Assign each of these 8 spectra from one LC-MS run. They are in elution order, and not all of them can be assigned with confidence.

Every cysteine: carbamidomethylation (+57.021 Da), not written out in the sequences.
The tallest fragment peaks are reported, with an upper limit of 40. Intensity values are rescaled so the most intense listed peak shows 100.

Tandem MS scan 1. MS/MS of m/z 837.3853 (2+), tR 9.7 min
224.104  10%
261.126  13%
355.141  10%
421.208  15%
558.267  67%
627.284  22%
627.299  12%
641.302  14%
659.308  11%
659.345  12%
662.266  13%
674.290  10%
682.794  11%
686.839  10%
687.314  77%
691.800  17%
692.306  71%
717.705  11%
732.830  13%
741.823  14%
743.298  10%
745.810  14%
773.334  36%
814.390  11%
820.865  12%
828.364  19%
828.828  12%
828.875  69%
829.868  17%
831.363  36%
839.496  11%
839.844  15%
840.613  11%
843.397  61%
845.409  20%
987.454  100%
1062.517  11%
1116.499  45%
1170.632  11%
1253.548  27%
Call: KYEHEGSPYYSSAR (90%)
Precursor error: +4.7 ppm | Measured neutral mass: 1672.756 Da
Marked peaks:
224.104  10% "none"
261.126  13% "internal PY"
355.141  10% "none"
421.208  15% "b3"
558.267  67% "b4"
627.284  22% "y11^2+"
627.299  12% "none"
641.302  14% "none"
659.308  11% "none"
659.345  12% "none"
662.266  13% "none"
674.290  10% "none"
682.794  11% "y12-18^2+"
686.839  10% "none"
687.314  77% "b5"
691.800  17% "y12^2+"
692.306  71% "none"
717.705  11% "none"
732.830  13% "none"
741.823  14% "b13-17^2+"
743.298  10% "none"
745.810  14% "none"
773.334  36% "y13^2+"
814.390  11% "none"
820.865  12% "none"
828.364  19% "parent-18^2+"
828.828  12% "none"
828.875  69% "parent-17^2+"
829.868  17% "none"
831.363  36% "b7"
839.496  11% "none"
839.844  15% "none"
840.613  11% "none"
843.397  61% "y7"
845.409  20% "none"
987.454  100% "y9"
1062.517  11% "none"
1116.499  45% "y10"
1170.632  11% "none"
1253.548  27% "y11"

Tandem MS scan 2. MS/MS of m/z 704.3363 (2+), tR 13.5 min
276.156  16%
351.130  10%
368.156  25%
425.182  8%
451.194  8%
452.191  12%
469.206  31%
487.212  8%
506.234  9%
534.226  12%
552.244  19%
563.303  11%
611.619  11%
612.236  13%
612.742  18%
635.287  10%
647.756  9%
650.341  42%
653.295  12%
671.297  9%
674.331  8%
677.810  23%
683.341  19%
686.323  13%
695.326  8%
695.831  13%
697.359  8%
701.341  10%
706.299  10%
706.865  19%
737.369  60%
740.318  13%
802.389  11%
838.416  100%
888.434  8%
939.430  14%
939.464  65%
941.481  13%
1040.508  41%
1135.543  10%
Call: [Gln->pyro-Glu]-QQQTTTSSSTVEK (99%)
Precursor error: +3.9 ppm | Measured neutral mass: 1406.658 Da
Marked peaks:
276.156  16% "y2"
351.130  10% "b3-17"
368.156  25% "b3"
425.182  8% "none"
451.194  8% "b4-18"
452.191  12% "none"
469.206  31% "b4"
487.212  8% "none"
506.234  9% "none"
534.226  12% "none"
552.244  19% "b5-18"
563.303  11% "y5"
611.619  11% "none"
612.236  13% "none"
612.742  18% "none"
635.287  10% "none"
647.756  9% "none"
650.341  42% "y6"
653.295  12% "b6-18"
671.297  9% "b6"
674.331  8% "none"
677.810  23% "none"
683.341  19% "none"
686.323  13% "none"
695.326  8% "parent-18^2+"
695.831  13% "parent-18^2+ isotope"
697.359  8% "none"
701.341  10% "none"
706.299  10% "none"
706.865  19% "none"
737.369  60% "y7"
740.318  13% "b7-18"
802.389  11% "none"
838.416  100% "y8"
888.434  8% "none"
939.430  14% "none"
939.464  65% "y9"
941.481  13% "none"
1040.508  41% "y10"
1135.543  10% "none"

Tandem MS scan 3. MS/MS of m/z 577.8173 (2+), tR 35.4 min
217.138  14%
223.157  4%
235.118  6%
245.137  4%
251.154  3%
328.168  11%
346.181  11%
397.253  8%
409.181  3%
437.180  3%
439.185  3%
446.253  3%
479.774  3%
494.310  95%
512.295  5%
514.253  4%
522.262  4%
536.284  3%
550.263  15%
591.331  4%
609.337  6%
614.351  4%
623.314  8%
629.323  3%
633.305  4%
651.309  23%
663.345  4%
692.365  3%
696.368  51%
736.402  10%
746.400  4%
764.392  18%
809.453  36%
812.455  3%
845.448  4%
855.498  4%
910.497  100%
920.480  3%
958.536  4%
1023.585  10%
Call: MITISDPHIK (99%)
Precursor error: +3.0 ppm | Measured neutral mass: 1153.620 Da
Marked peaks:
217.138  14% "a2"
223.157  4% "none"
235.118  6% "internal PH"
245.137  4% "none"
251.154  3% "none"
328.168  11% "b3-18"
346.181  11% "b3"
397.253  8% "y3"
409.181  3% "none"
437.180  3% "internal SDPH"
439.185  3% "none"
446.253  3% "none"
479.774  3% "none"
494.310  95% "y4"
512.295  5% "y9^2+"
514.253  4% "none"
522.262  4% "none"
536.284  3% "none"
550.263  15% "none"
591.331  4% "y5-18"
609.337  6% "y5"
614.351  4% "none"
623.314  8% "none"
629.323  3% "none"
633.305  4% "none"
651.309  23% "none"
663.345  4% "none"
692.365  3% "none"
696.368  51% "y6"
736.402  10% "none"
746.400  4% "none"
764.392  18% "none"
809.453  36% "y7"
812.455  3% "none"
845.448  4% "none"
855.498  4% "none"
910.497  100% "y8"
920.480  3% "none"
958.536  4% "none"
1023.585  10% "y9"

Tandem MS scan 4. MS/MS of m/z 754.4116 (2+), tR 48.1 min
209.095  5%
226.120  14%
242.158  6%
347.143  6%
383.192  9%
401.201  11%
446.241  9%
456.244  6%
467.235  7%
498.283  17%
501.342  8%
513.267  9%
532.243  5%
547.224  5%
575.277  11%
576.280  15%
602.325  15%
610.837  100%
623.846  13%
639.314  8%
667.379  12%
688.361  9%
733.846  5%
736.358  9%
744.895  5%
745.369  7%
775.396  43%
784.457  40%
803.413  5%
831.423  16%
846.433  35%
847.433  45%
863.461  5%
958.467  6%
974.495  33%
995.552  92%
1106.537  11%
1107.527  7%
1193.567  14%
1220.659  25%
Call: SSIPQPNPGEIQIK (90%)
Precursor error: +2.9 ppm | Measured neutral mass: 1506.809 Da
Marked peaks:
209.095  5% "none"
226.120  14% "internal PQ"
242.158  6% "none"
347.143  6% "none"
383.192  9% "none"
401.201  11% "none"
446.241  9% "none"
456.244  6% "none"
467.235  7% "none"
498.283  17% "y9^2+"
501.342  8% "y4"
513.267  9% "b5"
532.243  5% "none"
547.224  5% "none"
575.277  11% "none"
576.280  15% "none"
602.325  15% "y11-17^2+"
610.837  100% "y11^2+"
623.846  13% "none"
639.314  8% "none"
667.379  12% "y12^2+"
688.361  9% "none"
733.846  5% "none"
736.358  9% "none"
744.895  5% "none"
745.369  7% "none"
775.396  43% "none"
784.457  40% "y7"
803.413  5% "b8-18"
831.423  16% "none"
846.433  35% "none"
847.433  45% "none"
863.461  5% "none"
958.467  6% "none"
974.495  33% "none"
995.552  92% "y9"
1106.537  11% "none"
1107.527  7% "none"
1193.567  14% "none"
1220.659  25% "y11"
Another precursor seems to contribute: ALESMQASLEAEAR (2+), giving 401.201 (b4) | 532.243 (b5) | 575.277 (y5) | 688.361 (y6) | 775.396 (y7) | 846.433 (y8) | 974.495 (y9)

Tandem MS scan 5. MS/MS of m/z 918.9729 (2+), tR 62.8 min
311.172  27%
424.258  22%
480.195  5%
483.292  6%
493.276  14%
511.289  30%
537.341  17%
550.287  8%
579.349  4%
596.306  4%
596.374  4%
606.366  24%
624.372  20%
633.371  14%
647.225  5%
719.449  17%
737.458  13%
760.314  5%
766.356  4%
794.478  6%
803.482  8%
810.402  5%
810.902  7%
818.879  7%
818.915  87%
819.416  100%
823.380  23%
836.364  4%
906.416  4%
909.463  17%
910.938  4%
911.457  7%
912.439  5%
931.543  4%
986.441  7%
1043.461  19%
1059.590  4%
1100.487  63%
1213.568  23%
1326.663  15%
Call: SLPNVILGGYGTDSTGTGK (99%)
Precursor error: +2.6 ppm | Measured neutral mass: 1835.931 Da
Marked peaks:
311.172  27% "internal PNV"
424.258  22% "internal LPNV"
480.195  5% "none"
483.292  6% "a5"
493.276  14% "b5-18"
511.289  30% "b5"
537.341  17% "internal PNVIL"
550.287  8% "y6"
579.349  4% "none"
596.306  4% "none"
596.374  4% "a6"
606.366  24% "b6-18"
624.372  20% "b6"
633.371  14% "none"
647.225  5% "none"
719.449  17% "b7-18"
737.458  13% "b7"
760.314  5% "none"
766.356  4% "y8"
794.478  6% "b8"
803.482  8% "none"
810.402  5% "y17-17^2+"
810.902  7% "y17-17^2+ isotope"
818.879  7% "none"
818.915  87% "y17^2+"
819.416  100% "y17^2+ isotope"
823.380  23% "y9"
836.364  4% "none"
906.416  4% "none"
909.463  17% "none"
910.938  4% "none"
911.457  7% "none"
912.439  5% "none"
931.543  4% "none"
986.441  7% "y10"
1043.461  19% "y11"
1059.590  4% "none"
1100.487  63% "y12"
1213.568  23% "y13"
1326.663  15% "y14"

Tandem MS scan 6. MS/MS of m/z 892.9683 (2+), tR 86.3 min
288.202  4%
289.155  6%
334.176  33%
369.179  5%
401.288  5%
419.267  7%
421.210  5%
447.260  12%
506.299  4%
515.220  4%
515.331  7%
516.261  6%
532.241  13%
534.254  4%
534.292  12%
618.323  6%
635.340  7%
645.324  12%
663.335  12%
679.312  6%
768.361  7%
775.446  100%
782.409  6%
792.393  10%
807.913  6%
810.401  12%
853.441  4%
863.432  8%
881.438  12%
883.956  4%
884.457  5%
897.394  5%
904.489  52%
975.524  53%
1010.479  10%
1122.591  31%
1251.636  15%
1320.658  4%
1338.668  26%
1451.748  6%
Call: GLYLSEFAEPYNILR (99%)
Precursor error: +4.2 ppm | Measured neutral mass: 1783.922 Da
Marked peaks:
288.202  4% "y2"
289.155  6% "none"
334.176  33% "b3"
369.179  5% "none"
401.288  5% "y3"
419.267  7% "a4"
421.210  5% "none"
447.260  12% "b4"
506.299  4% "a5"
515.220  4% "none"
515.331  7% "y4"
516.261  6% "none"
532.241  13% "none"
534.254  4% "none"
534.292  12% "b5"
618.323  6% "none"
635.340  7% "a6"
645.324  12% "b6-18"
663.335  12% "b6"
679.312  6% "none"
768.361  7% "none"
775.446  100% "y6"
782.409  6% "a7"
792.393  10% "b7-18"
807.913  6% "y13^2+"
810.401  12% "b7"
853.441  4% "a8"
863.432  8% "b8-18"
881.438  12% "b8"
883.956  4% "parent-18^2+"
884.457  5% "parent-17^2+"
897.394  5% "none"
904.489  52% "y7"
975.524  53% "y8"
1010.479  10% "b9"
1122.591  31% "y9"
1251.636  15% "y10"
1320.658  4% "y11-18"
1338.668  26% "y11"
1451.748  6% "y12"

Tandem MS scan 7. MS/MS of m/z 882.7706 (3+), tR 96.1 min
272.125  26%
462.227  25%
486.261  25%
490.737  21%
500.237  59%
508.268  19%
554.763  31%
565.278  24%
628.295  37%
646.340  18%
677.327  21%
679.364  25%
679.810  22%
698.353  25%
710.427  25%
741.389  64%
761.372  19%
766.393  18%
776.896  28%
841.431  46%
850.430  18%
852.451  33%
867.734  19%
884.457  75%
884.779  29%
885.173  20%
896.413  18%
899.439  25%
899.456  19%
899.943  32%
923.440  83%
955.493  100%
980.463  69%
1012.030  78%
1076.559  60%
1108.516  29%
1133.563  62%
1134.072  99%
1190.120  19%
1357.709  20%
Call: LVGDVLLCTGFLSYQGPFNQDFR (60%)
Measured neutral mass: 2645.290 Da
Marked peaks:
272.125  26% "internal VGD"
462.227  25% "y7^2+"
486.261  25% "none"
490.737  21% "y8^2+"
500.237  59% "none"
508.268  19% "none"
554.763  31% "y9^2+"
565.278  24% "y4"
628.295  37% "none"
646.340  18% "none"
677.327  21% "none"
679.364  25% "none"
679.810  22% "y11^2+"
698.353  25% "none"
710.427  25% "none"
741.389  64% "none"
761.372  19% "none"
766.393  18% "none"
776.896  28% "none"
841.431  46% "none"
850.430  18% "none"
852.451  33% "b8-18"
867.734  19% "none"
884.457  75% "none"
884.779  29% "none"
885.173  20% "none"
896.413  18% "none"
899.439  25% "none"
899.456  19% "none"
899.943  32% "none"
923.440  83% "y7"
955.493  100% "none"
980.463  69% "y8"
1012.030  78% "none"
1076.559  60% "none"
1108.516  29% "y9"
1133.563  62% "none"
1134.072  99% "none"
1190.120  19% "none"
1357.709  20% "b13-18"

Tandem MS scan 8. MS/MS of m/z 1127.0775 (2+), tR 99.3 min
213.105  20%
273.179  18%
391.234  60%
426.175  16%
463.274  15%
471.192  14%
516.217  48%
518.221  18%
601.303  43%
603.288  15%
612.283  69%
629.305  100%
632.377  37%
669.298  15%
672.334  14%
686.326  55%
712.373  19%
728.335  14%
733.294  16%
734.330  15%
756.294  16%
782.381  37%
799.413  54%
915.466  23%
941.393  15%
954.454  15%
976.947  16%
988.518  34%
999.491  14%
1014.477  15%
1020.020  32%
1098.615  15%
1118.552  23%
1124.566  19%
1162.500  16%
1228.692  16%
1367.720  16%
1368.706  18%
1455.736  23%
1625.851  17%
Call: SQWNIGISSMFADAIGLAPFK (90%)
Precursor error: +4.6 ppm | Measured neutral mass: 2252.140 Da
Marked peaks:
213.105  20% "none"
273.179  18% "none"
391.234  60% "y3"
426.175  16% "none"
463.274  15% "none"
471.192  14% "none"
516.217  48% "b4"
518.221  18% "none"
601.303  43% "none"
603.288  15% "none"
612.283  69% "b5-17"
629.305  100% "b5"
632.377  37% "y6"
669.298  15% "b6-17"
672.334  14% "none"
686.326  55% "b6"
712.373  19% "none"
728.335  14% "none"
733.294  16% "none"
734.330  15% "none"
756.294  16% "none"
782.381  37% "b7-17"
799.413  54% "b7"
915.466  23% "none"
941.393  15% "none"
954.454  15% "none"
976.947  16% "none"
988.518  34% "none"
999.491  14% "none"
1014.477  15% "none"
1020.020  32% "none"
1098.615  15% "none"
1118.552  23% "parent-17^2+"
1124.566  19% "none"
1162.500  16% "none"
1228.692  16% "none"
1367.720  16% "none"
1368.706  18% "none"
1455.736  23% "none"
1625.851  17% "none"

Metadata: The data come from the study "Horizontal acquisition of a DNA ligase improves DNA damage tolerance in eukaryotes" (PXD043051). The biological source of the sample is Adineta vaga. Cleavage enzyme: trypsin. Measured on timsTOF Pro.